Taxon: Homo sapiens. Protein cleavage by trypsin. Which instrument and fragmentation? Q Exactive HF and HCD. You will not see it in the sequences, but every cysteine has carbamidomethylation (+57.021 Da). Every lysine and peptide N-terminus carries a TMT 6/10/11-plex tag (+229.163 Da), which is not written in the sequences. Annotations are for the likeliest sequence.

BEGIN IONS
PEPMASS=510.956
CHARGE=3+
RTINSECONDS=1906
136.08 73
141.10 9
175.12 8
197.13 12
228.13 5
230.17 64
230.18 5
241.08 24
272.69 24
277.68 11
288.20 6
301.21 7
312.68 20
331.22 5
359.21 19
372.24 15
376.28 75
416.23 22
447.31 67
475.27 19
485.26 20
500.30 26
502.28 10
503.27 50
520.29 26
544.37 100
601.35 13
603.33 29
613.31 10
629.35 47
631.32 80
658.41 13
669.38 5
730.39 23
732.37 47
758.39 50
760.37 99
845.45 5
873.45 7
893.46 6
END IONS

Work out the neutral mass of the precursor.
Take the m/z, subtract 1.00728, multiply what remains by 3, and you get 1529.846 Da.

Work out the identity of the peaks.
y1 (376.28); y2 (447.31); y3 (544.37); y3 2+ (272.69); y4 (658.41); b1 (359.21); b2 (416.23); b3 (503.27); b4 (631.32); b5 (760.37); b6 (873.45); b3-H2O (485.26); b4-H2O (613.31); a1 (331.22); a3 (475.27); a4 (603.33); a5 (732.37); a6 (845.45); int LN (228.13); whole tag (230.17)

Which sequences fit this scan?
EGSQELNPAK
Reliability: high

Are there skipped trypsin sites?
Missed cleavages: none.

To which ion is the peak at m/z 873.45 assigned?
That's b6 at m/z 873.45, in other words the first 6 residues (EGSQEL), charge 1+.

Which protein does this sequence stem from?
Cadherin-17 (CDH17, Q12864), residues 194 to 203.

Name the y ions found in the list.
y1, y2, y3 and y4.